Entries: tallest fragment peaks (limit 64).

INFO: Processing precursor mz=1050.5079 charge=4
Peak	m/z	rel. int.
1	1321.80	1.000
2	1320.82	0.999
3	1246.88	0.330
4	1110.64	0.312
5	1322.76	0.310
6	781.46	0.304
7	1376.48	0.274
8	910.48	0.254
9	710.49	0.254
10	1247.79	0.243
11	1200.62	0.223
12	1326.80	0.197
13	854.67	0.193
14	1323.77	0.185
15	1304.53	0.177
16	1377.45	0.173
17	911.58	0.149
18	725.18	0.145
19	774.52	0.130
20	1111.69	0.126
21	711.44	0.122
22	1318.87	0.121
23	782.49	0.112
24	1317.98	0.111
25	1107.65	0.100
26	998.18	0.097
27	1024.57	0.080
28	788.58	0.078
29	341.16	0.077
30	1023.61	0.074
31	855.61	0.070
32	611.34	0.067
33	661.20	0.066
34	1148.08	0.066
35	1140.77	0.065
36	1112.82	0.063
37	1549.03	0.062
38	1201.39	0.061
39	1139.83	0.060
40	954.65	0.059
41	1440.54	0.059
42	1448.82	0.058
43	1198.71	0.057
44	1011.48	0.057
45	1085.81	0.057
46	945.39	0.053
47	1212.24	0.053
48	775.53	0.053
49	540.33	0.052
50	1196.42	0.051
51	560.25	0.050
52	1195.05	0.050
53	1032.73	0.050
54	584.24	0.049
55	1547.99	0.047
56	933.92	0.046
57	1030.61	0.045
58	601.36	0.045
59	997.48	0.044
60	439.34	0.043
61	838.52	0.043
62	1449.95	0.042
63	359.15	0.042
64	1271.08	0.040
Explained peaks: 710.49 = y5, 781.46 = y6, 910.48 = y7, 1023.61 = y8, 1110.64 = y9, 1320.82 = y11, 1448.82 = y12, 725.18 = y12^2, 1547.99 = y13, 774.52 = y13^2, 1246.88 = y22^2, 1304.53 = y23^2, 1200.62 = y32^3, 359.15 = b3, 601.36 = b5, 854.67 = b15^2, 1212.24 = b22^2, 1326.80 = b24^2, 1376.48 = b25^2, 1317.98 = b24-H2O^2 or b24-NH3^2, 711.44 = y5+i, 782.49 = y6+i, 911.58 = y7+i, 1111.69 = y9+i, 1321.80 = y11+i, 1449.95 = y12+i
Suggested sequence: NPFNKPNIETGENHN[Deamidated]GQSISNENDVKPISIEAPQFYR (55%); NPFNKPN[Deamidated]IETGENHNGQSISNENDVKPISIEAPQFYR (5%); NPFNKPNIETGENHNGQSISNEN[Deamidated]DVKPISIEAPQFYR (5%); NPFNKPNIETGEN[Deamidated]HNGQSISNENDVKPISIEAPQFYR (5%); none of these (30%)
Too few site-determining ions to place the modification firmly.
Neutral mass: 4198.002 Da

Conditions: Sample species: Saccharomyces cerevisiae. Enzyme used for proteolysis: trypsin. Instrument | Orbitrap Fusion. Fragment m/z values are accurate only to about 0.5.